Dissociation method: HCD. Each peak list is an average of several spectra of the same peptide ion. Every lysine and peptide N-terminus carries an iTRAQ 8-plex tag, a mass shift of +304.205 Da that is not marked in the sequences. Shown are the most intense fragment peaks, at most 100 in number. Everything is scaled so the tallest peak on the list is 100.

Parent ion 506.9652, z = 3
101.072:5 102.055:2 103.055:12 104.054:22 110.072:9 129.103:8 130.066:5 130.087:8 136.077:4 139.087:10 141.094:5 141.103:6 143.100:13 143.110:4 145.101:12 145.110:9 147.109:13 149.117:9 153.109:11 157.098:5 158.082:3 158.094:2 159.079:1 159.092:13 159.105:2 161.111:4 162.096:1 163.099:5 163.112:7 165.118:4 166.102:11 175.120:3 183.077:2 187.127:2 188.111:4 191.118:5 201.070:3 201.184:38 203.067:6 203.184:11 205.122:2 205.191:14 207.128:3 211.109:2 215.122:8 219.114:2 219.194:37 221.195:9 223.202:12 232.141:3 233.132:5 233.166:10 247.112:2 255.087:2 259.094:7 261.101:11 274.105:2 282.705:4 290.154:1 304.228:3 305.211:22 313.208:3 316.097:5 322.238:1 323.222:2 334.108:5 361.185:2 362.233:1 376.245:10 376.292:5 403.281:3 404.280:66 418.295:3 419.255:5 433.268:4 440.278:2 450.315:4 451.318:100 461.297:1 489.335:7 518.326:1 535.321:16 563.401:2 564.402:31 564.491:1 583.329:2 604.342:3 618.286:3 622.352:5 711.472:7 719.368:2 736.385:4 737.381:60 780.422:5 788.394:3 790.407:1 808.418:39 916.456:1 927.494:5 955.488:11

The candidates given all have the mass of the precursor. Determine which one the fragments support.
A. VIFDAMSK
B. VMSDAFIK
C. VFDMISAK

VMSDAFIK, listed as B.

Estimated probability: 0.99
Annotation: 104.054: immonium M | 191.118: int. AF-CO | 203.067: int. SD | 219.114: int. AF | 274.105: int. SDA | 282.705: y2²⁺ | 305.211: cleaved tag | 316.097: int. MSD-H2O | 334.108: int. MSD | 404.280: b1 | 451.318: y1 | 535.321: b2 | 564.402: y2 | 604.342: b3-H2O | 622.352: b3 | 711.472: y3 | 719.368: b4-H2O | 737.381: b4 | 780.422: a5 | 790.407: b5-H2O | 808.418: b5 | 927.494: a6 | 955.488: b6